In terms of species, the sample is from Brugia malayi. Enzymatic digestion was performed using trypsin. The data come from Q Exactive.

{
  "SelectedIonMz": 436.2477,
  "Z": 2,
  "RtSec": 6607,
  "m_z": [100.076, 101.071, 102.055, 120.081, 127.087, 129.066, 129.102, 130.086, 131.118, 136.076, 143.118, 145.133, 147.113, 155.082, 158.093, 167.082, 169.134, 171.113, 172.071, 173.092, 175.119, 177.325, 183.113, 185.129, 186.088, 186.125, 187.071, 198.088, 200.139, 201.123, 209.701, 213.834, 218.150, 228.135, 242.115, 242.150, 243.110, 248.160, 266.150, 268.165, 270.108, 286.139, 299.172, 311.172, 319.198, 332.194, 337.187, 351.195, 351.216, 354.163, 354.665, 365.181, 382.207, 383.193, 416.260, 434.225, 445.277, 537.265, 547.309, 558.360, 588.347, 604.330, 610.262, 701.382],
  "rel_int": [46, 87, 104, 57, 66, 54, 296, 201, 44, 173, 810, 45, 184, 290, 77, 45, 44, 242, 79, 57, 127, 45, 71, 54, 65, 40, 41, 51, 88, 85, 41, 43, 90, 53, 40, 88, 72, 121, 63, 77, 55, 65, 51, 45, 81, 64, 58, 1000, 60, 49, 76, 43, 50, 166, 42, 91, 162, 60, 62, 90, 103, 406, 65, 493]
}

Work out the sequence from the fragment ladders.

The neutral mass is 870.481 Da for the 2+ precursor at m/z 436.2477.

y ladder from the C-terminus, baseline water + proton = 19.018:
y1 147.113: +128.095 = K
y2 248.160: +101.047 = T
y3 319.198: +71.038 = A
y4 434.225: +115.027 = D
y5 547.309: +113.084 = L/I
y6 604.330: +57.021 = G
y7 701.382: +97.052 = P
The last y ion falls 170.11 short of MH+, which corresponds to a mass that would fit A + V, or G + L/I

With a proton (1.007) as the starting point, the b ladder from the N-terminus reads:
b2 171.113: +170.106 = a mass that would fit A + V, or G + L/I
b3 268.165: +97.052 = P

So far the sequence reads <170.106>PGLDATK, with masses in place of the unread parts. L is written for L/I.

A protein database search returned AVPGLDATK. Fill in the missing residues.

170.106 Da is AV, whose residues add up to 170.106.
The whole peptide comes to 870.481 Da, against 870.481 measured.

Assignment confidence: very high
Fragment assignments:
147.113 → y1
248.160 → y2
319.198 → y3
434.225 → y4
547.309 → y5
604.330 → y6
701.382 → y7
351.195 → y7(2+)
171.113 → b2
268.165 → b3
129.102 → y1-H2O
130.086 → y1-NH3
143.118 → a2
127.087 → internal PG-CO
155.082 → internal PG
173.092 → internal AT
187.071 → internal DA
286.139 → internal GLD
383.193 → internal PGLD